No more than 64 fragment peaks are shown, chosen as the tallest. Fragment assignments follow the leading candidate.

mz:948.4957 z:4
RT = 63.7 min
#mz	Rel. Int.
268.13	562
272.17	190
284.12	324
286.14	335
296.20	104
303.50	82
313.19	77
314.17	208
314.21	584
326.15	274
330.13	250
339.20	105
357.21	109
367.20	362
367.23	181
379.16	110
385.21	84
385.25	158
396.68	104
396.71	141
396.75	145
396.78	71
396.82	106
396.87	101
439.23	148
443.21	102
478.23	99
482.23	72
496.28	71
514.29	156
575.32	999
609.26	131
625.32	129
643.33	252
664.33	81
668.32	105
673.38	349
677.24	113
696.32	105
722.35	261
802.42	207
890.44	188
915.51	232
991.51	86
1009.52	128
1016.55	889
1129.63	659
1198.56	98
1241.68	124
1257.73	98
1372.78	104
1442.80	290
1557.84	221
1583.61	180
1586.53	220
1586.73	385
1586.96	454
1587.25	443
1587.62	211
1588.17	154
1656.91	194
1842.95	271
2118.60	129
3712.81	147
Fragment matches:
* 272.17 = y2+
* 673.38 = y5+
* 802.42 = y6+
* 915.51 = y7+
* 1016.55 = y8+
* 1129.63 = y9+
* 1257.73 = y10+
* 1442.80 = y12+
* 1557.84 = y13+
* 1656.91 = y14+
* 1842.95 = y16+
* 314.21 = b3+
* 385.25 = b4+
* 514.29 = b5+
* 643.33 = b6+
* 296.20 = b3-H2O+
* 367.23 = b4-H2O+
* 496.28 = b5-H2O+
* 625.32 = b6-H2O+
* 1009.52 = b10-H2O+
* 284.12 = internal-PDA
* 286.14 = internal-PST
* 313.19 = internal-SKP
* 314.17 = internal-LAE
* 326.15 = internal-PNN
* 330.13 = internal-AEE
* 439.23 = internal-PNNL
* 443.21 = internal-LAEE
* 609.26 = internal-PDAPNN
Leading candidate: SILAEEPSTVPDAPNNLTVADVDANKITLEWSKPR (0.90)
Elemental formula: C166H268N44O57
Theoretical neutral mass: 3789.9425 Da
Precursor error: +3.0 ppm
Bond coverage: 15 of 34

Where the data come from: Species: Schistosoma mansoni. Recorded for this sample: material: esophageal fragment; time: adult, 45 days after mouse infection. Cleavage enzyme: trypsin.